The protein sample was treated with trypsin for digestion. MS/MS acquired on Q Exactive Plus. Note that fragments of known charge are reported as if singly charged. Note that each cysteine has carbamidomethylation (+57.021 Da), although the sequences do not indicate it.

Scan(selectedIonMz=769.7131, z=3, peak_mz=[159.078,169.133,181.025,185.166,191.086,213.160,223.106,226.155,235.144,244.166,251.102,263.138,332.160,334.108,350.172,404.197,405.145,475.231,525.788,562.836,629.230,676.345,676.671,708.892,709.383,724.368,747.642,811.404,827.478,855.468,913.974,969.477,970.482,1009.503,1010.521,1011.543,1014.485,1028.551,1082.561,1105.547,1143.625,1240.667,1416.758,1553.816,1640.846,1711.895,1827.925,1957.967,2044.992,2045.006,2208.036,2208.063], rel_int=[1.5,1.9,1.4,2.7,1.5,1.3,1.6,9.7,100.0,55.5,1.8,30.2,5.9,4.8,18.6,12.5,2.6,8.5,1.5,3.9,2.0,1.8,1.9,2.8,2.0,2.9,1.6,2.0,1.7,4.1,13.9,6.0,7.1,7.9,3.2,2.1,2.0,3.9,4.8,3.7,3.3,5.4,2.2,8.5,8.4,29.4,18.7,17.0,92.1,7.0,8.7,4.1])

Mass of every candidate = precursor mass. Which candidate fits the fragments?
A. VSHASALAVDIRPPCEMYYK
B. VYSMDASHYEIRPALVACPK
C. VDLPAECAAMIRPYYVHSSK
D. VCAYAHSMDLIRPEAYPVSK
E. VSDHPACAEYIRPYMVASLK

B
Looking at matched b and y ions, we get 1 for A, 16 for B, 1 for C, 1 for D and 1 for E.

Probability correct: 0.99
Ions assigned: internal AS 159.08, internal LV-CO 185.17, internal LV 213.16, internal YS-CO 223.11, y2-H2O 226.16, a2 235.14, y2 244.17, internal YS 251.10, b2 263.14, b3-H2O 332.16, internal SMD 334.11, b3 350.17, y3 404.20, internal SMDA 405.15, y4 475.23, y10 2+ 562.84, y12 2+ 708.89, y8 855.47, y16 2+ 913.97, y17-H2O 2+ 970.48, y18-NH3 2+ 1014.49, y12 1416.76, y13 1553.82, y14 1640.85, y15 1711.90, y17 1957.97, y18 2044.99, y19 2208.06